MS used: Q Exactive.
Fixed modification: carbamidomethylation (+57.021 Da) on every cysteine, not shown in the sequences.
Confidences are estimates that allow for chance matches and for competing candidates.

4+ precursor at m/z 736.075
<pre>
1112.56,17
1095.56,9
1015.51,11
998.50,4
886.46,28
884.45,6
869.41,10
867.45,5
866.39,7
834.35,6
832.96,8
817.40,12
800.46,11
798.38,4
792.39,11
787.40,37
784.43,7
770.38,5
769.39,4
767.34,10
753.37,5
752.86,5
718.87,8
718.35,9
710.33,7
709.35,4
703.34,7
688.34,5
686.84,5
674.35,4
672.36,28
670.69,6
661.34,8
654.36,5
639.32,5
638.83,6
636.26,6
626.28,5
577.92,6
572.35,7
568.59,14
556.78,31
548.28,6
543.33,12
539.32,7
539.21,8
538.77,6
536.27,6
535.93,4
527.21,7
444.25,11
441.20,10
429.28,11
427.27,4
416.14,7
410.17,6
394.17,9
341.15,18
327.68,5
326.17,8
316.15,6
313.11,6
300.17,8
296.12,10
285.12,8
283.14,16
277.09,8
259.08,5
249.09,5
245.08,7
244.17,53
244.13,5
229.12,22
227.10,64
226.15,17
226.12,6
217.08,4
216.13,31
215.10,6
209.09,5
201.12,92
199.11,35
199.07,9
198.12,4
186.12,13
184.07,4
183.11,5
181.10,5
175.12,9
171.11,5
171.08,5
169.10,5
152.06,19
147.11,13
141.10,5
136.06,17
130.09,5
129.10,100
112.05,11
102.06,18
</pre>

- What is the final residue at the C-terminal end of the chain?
  Lysine (K).

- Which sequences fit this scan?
  - DISKLDKPS[+79.9663]EPENS[+79.9663]EPEVDENGKPK (fairly high)

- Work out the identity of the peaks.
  {"147.11": "y1+ +K", "244.17": "y2+ +P", "429.28": "y4+ +GK", "543.33": "y5+ +N", "787.40": "y7+ +DE", "886.46": "y8+ +V", "1015.51": "y9+ +E", "1112.56": "y10+ +P", "556.78": "y10++", "229.12": "b2+ +DI", "316.15": "b3+ +S", "444.25": "b4+ +K", "672.36": "b6+ +LD", "800.46": "b7+ +K", "710.33": "b12++", "767.34": "b13++ +N", "129.10": "y1-H2O+", "130.09": "y1-NH3+", "226.15": "y2-H2O+", "769.39": "y7-H2O+", "770.38": "y7-NH3+", "539.32": "b5-H2O+", "654.36": "b6-H2O+", "327.68": "b6-H2O++", "1095.56": "b10-H3PO4+", "548.28": "b10-H3PO4++", "661.34": "b12-H3PO4++", "718.35": "b13-H3PO4++", "866.39": "b15-H3PO4++", "201.12": "a2+", "300.17": "NGK internal", "326.17": "PEV internal", "341.15": "PEN internal", "416.14": "DENG internal", "441.20": "PEVD internal", "102.06": "imm. E"}

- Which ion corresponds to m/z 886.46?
  The peak at m/z 886.46 belongs to y8+, i.e. the last 8 residues (VDENGKPK), charge 1+.